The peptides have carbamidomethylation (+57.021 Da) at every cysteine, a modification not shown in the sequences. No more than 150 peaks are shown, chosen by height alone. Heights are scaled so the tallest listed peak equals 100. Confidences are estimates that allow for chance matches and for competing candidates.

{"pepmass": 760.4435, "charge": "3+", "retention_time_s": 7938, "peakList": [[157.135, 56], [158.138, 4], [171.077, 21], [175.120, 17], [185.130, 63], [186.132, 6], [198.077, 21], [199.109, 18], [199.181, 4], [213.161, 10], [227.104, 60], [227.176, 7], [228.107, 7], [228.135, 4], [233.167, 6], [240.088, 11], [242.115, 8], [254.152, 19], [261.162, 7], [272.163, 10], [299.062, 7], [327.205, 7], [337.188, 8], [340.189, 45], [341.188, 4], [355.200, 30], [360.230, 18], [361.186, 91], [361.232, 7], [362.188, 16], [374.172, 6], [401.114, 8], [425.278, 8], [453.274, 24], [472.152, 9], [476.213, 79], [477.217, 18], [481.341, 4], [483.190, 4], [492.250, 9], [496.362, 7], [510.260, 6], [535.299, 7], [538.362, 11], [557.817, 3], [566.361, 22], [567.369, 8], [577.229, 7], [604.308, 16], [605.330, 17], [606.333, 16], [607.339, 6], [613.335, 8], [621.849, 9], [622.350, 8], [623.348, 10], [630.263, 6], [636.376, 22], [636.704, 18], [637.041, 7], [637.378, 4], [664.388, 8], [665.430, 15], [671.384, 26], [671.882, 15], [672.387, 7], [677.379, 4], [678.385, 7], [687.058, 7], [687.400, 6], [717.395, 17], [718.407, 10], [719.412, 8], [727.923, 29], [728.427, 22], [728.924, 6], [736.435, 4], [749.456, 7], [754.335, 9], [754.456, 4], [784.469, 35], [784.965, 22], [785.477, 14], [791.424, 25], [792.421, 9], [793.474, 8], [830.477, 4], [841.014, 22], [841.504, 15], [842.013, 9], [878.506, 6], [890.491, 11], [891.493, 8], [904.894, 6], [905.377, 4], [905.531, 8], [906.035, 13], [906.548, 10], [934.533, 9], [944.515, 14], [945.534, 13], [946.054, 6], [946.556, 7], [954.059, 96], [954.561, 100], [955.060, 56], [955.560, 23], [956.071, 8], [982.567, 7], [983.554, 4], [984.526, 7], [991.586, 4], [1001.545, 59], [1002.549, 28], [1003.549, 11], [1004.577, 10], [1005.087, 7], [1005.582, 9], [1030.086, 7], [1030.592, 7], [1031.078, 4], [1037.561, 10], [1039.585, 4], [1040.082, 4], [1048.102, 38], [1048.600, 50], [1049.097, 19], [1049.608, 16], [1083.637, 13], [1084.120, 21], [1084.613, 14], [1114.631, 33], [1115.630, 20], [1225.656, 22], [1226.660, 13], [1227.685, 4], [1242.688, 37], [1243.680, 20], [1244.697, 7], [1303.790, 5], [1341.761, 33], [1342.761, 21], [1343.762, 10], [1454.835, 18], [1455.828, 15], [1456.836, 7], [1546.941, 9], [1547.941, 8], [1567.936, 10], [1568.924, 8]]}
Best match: IASTPEILLVQLGNLLKN(deam)GER
ID confidence: 99%
PTMs: deamidation on N18
Precursor error: +8.3 ppm
Matched intensity: 71%
Protein match: Putative trypsin-like serine protease (A0A4D5RKP9)
Location: 407-427
Species: Ixodes scapularis
Precursor neutral mass: 2278.309 Da
Order not shown by the fragments: I1-A2, G19-E20
Assigned peaks:
175.120: y1
361.186: y3
476.213: y4
604.308: y5
717.395: y6
830.477: y7
944.515: y8
1001.545: y9
1114.631: y10
557.817: y10 2+
1242.688: y11
621.849: y11 2+
1341.761: y12
671.384: y12 2+
1454.835: y13
727.923: y13 2+
1567.936: y14
784.469: y14 2+
841.014: y15 2+
905.531: y16 2+
954.059: y17 2+
1004.577: y18 2+
1048.102: y19 2+
185.130: b2
272.163: b3
984.526: y9-NH3
1225.656: y11-NH3
613.335: y11-NH3 2+
945.534: y17-NH3 2+
1039.585: y19-NH3 2+
254.152: b3-H2O
355.200: b4-H2O
157.135: a2
199.109: int(TP)
199.181: int(IL-CO)
213.161: int(LV)
227.104: int(PE)
227.176: int(IL)
228.135: int(VQ)
340.189: int(PEI)
453.274: int(PEIL)
566.361: int(PEILL)
665.430: int(PEILLV)
158.138: a2 iso1
186.132: b2 iso1
228.107: int(PE) iso1
362.188: y3 iso1
477.217: y4 iso1
567.369: int(PEILL) iso1
622.350: y11 2+ iso1
671.882: y12 2+ iso1
672.387: y12 2+ iso2
728.427: y13 2+ iso1
728.924: y13 2+ iso2
784.965: y14 2+ iso1
906.035: y16 2+ iso1
954.561: y17 2+ iso1
955.060: y17 2+ iso2
955.560: y17 2+ iso3
1002.549: y9 iso1
1003.549: y9 iso2
1005.087: y18 2+ iso1
1005.582: y18 2+ iso2
1040.082: y19-NH3 2+ iso1
1048.600: y19 2+ iso1
1049.097: y19 2+ iso2
1049.608: y19 2+ iso3
1115.630: y10 iso1
1226.660: y11-NH3 iso1
1342.761: y12 iso1
1343.762: y12 iso2
1455.828: y13 iso1
1456.836: y13 iso2

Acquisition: The study covers Ixodes scapularis and Oryctolagus cuniculus. Conditions of this sample: extract: urea protein extract, trypsin digest. The digesting enzyme was trypsin. The instrument used was Q Exactive HF.